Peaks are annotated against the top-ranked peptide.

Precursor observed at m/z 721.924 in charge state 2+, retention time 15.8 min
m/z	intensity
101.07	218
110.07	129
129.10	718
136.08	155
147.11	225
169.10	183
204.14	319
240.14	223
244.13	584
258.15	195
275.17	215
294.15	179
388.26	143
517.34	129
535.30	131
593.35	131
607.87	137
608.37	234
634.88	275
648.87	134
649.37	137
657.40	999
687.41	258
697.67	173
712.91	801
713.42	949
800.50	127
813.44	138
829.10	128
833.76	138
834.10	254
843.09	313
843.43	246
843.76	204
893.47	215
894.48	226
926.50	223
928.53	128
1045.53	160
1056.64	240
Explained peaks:
657.40 → y12^2
713.42 → parent-NH3^2
712.91 → parent-H2O^2
129.10 → y1-H2O
204.14 → y2
687.41 → y7
1056.64 → y10
147.11 → y1
240.14 → b2-H2O
101.07 → imm(Q)
275.17 → y3
258.15 → b2
388.26 → y4
649.37 → b12^2 M+1
648.87 → b12^2
593.35 → y11^2
928.53 → y9
800.50 → y8
Possible identities:
#1 EKEKQLALDLAGK (confidence 90%)
PTMs: none | Matched intensity: 57% | Cleavages seen: 10 of 12 | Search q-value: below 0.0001 | Species: Acididesulfobacillus acetoxydans

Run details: The sample comes from Acididesulfobacillus acetoxydans. Proteolysis was carried out with trypsin. For these measurements the instrument was Orbitrap Exploris 480 and fragmentation was done by HCD.